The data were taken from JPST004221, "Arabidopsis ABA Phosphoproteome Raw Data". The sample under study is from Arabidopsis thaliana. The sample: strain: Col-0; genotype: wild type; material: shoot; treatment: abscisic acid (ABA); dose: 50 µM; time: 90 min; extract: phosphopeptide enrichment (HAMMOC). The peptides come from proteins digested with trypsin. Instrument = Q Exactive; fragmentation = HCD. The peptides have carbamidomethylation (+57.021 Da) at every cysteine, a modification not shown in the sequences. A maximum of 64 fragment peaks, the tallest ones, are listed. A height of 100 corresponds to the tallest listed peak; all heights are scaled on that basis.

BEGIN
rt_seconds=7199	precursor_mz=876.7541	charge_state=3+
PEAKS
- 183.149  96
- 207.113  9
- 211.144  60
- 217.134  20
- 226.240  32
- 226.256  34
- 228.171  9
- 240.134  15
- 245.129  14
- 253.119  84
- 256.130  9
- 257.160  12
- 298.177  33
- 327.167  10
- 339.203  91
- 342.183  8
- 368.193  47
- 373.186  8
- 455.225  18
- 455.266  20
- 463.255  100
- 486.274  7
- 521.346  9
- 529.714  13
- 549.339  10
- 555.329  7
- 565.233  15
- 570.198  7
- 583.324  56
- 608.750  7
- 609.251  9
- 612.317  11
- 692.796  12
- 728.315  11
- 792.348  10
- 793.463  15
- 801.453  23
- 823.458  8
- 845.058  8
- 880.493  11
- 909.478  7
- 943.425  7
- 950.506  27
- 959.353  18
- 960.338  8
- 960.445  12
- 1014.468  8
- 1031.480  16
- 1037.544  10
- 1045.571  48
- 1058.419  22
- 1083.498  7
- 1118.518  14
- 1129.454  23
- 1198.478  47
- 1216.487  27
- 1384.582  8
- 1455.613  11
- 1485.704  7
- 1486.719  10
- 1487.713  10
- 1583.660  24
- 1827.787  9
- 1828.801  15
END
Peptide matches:
1) APSFS[Phospho]STSNVASPAAQPFPIQPISF	65%
2) APSFSS[Phospho]TSNVASPAAQPFPIQPISF	10%
3) APSFSSTS[Phospho]NVASPAAQPFPIQPISF	10%
4) APS[Phospho]FSSTSNVASPAAQPFPIQPISF	5%
Localization is not certain.
Neutral mass: 2627.240 Da
Fragment ions, taking the likeliest candidate:
  253.12 y2
  463.26 y4
  801.45 y7
  1045.57 y9
  256.13 b3
  570.20 b5
  959.35 b9
  1058.42 b10
  1129.45 b11
  1216.49 b12
  1384.58 b14
  1455.61 b15
  1583.66 b16
  1827.79 b18
  960.45 b10-H3PO4
  1031.48 b11-H3PO4
  1118.52 b12-H3PO4
  1198.48 b12-H2O
  1485.70 b16-H3PO4
  240.13 internal-PAA
  298.18 internal-PIS
  327.17 internal-ASPA
  339.20 internal-PIQ
  342.18 internal-PFP
  368.19 internal-PAAQ
  373.19 internal-QPF
  455.27 internal-PFPI
  486.27 internal-FPIQ
  549.34 internal-PIQPI
  583.32 internal-PFPIQ
  612.32 internal-PAAQPF
  1486.72 b16-H3PO4 iso1
  1487.71 b16-H3PO4 iso2
  1828.80 b18 iso1